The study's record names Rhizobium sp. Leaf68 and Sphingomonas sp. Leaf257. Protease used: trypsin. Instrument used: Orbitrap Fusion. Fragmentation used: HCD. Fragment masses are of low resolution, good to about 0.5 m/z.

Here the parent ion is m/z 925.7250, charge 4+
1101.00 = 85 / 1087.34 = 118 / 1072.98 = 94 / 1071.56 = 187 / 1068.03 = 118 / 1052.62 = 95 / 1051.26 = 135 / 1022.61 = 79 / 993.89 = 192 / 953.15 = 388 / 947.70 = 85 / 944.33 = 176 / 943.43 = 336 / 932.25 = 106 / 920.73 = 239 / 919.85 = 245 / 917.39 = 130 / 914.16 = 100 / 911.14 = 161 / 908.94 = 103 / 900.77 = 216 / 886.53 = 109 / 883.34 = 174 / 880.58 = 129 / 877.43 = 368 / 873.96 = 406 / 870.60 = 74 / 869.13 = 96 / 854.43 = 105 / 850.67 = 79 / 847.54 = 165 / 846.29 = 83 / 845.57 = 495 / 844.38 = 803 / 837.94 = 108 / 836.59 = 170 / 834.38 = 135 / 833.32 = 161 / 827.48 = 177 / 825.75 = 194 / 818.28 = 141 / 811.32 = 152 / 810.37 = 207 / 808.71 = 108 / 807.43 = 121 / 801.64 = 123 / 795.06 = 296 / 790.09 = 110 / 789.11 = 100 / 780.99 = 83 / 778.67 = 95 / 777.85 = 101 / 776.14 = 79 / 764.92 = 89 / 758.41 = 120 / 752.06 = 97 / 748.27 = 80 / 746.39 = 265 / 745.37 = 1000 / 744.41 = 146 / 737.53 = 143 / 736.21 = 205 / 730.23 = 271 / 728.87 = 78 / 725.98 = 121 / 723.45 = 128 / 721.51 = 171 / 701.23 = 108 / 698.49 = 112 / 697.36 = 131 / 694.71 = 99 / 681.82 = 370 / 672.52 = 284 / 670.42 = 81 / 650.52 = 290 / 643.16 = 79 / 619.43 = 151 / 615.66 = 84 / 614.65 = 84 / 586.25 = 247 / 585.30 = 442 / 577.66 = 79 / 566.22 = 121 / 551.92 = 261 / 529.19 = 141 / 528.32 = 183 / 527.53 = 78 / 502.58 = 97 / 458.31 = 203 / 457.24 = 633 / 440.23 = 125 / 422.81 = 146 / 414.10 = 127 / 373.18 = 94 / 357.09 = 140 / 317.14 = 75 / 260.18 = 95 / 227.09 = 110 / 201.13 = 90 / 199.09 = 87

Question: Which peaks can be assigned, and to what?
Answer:
b2: 227.09
y4-NH3: 440.23
y4: 457.24
y4 13C: 458.31
y5: 528.32
y6: 585.30
b6: 670.42
y7: 745.37
y7 13C: 746.39
b7: 807.43
y8: 844.38
y8 13C: 845.57
b25 3+: 877.43
y9: 943.43
y9 13C: 944.33
b27 3+: 953.15
b19 2+: 1051.26
y10: 1071.56

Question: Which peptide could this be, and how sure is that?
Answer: ILSAERHPQADKLQVLSVDAGDGPMQVVC(+57.02)GAPNAR (confidence 99%)

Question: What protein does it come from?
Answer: Phenylalanine--tRNA ligase beta subunit (pheT, A0ABU5LQX9, Sphingomonas sanguinis), residues 50 to 84.